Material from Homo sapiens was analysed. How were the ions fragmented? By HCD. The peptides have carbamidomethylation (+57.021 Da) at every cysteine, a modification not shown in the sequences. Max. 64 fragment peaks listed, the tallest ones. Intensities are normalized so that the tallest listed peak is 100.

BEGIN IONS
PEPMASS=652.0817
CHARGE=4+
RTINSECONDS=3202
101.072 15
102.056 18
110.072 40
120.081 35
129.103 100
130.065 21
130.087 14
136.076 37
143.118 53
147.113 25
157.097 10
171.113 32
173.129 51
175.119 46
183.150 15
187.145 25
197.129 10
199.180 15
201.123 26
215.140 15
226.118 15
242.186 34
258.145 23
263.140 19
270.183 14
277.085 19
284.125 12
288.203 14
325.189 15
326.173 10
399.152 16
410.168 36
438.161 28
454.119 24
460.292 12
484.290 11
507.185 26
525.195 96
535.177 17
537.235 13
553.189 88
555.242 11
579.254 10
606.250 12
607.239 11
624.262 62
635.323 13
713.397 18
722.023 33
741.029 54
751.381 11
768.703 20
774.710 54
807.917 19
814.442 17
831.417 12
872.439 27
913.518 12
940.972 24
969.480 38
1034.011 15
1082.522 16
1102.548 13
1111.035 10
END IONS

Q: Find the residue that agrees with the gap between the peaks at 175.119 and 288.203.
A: Taking the difference yields 113.084, in agreement with leucine or isoleucine (L/I), residue mass 113.084.

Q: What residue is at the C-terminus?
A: Arginine (R)

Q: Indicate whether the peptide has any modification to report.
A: Nope.

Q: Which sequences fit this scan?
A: {"LGITGPEGHELCRPEAVEAEATLR": "99%"}

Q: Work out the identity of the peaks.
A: y1 = 175.12, y2 = 288.20, y4 = 460.29, y13^2 = 751.38, y14^2 = 807.92, y15^2 = 872.44, y16^2 = 940.97, y17^2 = 969.48, y18^2 = 1034.01, y19^2 = 1082.52, y19^3 = 722.02, y20^2 = 1111.04, y20^3 = 741.03, y21^3 = 774.71, y23^3 = 831.42, b2 = 171.11, a2 = 143.12, GPE internal = 284.13, imm. E = 102.06, imm. H = 110.07

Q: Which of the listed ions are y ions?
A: y1, y2, y4, y13, y14, y15, y16, y17, y18, y19, y20, y21 and y23.